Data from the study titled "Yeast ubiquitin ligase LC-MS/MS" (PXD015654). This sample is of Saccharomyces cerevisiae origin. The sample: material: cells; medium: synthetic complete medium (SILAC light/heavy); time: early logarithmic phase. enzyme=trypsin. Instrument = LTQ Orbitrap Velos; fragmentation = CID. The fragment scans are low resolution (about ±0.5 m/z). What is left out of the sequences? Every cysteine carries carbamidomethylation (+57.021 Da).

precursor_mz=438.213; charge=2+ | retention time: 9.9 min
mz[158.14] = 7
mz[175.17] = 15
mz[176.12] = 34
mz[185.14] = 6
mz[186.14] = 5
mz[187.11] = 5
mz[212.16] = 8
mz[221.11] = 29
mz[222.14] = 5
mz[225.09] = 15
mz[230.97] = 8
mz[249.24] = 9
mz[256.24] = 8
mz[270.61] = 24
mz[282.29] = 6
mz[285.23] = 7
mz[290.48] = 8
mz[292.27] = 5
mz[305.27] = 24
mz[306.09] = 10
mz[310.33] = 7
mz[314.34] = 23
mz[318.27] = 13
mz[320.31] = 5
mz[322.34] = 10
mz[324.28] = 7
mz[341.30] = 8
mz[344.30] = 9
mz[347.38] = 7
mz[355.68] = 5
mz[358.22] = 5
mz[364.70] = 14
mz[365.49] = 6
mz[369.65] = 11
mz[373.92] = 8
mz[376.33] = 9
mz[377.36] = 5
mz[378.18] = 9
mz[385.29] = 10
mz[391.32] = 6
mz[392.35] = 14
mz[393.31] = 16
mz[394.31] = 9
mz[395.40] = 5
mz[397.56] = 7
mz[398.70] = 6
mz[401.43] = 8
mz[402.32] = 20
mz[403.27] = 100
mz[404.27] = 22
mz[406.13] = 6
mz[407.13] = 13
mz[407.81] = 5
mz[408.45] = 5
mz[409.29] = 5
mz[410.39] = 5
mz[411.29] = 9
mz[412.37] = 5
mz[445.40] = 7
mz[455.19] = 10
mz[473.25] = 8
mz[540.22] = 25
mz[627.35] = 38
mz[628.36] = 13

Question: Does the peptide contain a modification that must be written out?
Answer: Modifications to report: none.

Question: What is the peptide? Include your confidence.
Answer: FTSHPMR
Confidence: 99%

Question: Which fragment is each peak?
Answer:
y1: 175.17
y3: 403.27
y4: 540.22
y5: 627.35
y5++: 314.34
y6++: 364.70
b2: 249.24
b4: 473.25
y1-NH3: 158.14
y3-H2O: 385.29
b3-H2O: 318.27
b4-H2O: 455.19
a2: 221.11
y3 iso1: 404.27
y5 iso1: 628.36

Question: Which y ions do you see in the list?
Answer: y1, y3, y4, y5 and y6.